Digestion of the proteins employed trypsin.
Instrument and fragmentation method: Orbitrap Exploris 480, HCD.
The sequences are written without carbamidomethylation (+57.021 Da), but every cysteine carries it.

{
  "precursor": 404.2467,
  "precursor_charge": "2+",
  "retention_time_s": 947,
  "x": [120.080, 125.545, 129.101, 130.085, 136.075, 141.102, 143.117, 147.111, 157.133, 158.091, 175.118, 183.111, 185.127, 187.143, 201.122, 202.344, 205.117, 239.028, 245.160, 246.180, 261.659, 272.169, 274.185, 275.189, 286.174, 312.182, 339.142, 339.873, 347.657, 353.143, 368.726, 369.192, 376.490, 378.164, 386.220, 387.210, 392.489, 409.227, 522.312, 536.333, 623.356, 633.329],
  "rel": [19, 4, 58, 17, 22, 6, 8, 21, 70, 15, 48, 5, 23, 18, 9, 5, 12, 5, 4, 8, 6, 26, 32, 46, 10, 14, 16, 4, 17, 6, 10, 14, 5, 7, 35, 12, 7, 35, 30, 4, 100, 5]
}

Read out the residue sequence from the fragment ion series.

Precursor: m/z 404.2467; charge: 2+; neutral mass: 806.479 Da.

Reading the y ions from the C-terminus, with water plus a proton (19.018) as the start:
y1 175.118: +156.100 = R
y2 272.169: +97.051 = P
y3 409.227: +137.058 = H
y4 522.312: +113.085 = L/I
y5 623.356: +101.044 = T
Whole peptide (MH+) minus the last y ion: 184.13 = perhaps A + L/I (order unknown)

b series, N-terminal residue first, counted from a proton (1.007):
b2 185.127: +184.120 = perhaps A + L/I (order unknown)
b3 286.174: +101.047 = T

Result: [gap 184.120]TLHPR, incomplete where a mass is shown. L is written for L/I.

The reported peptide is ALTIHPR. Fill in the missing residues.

184.120 = AL (calculated 184.121)
The whole peptide comes to 806.476 Da, against 806.479 measured.

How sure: confident, 99%
Ion assignments: a2 at 157.13 | y1-NH3 at 158.09 | y1 at 175.12 | b2 at 185.13 | y4 2+ at 261.66 | y2 at 272.17 | b3 at 286.17 | y5 2+ at 312.18 | y6 2+ at 368.73 | y3 at 409.23 | y4 at 522.31 | y5 at 623.36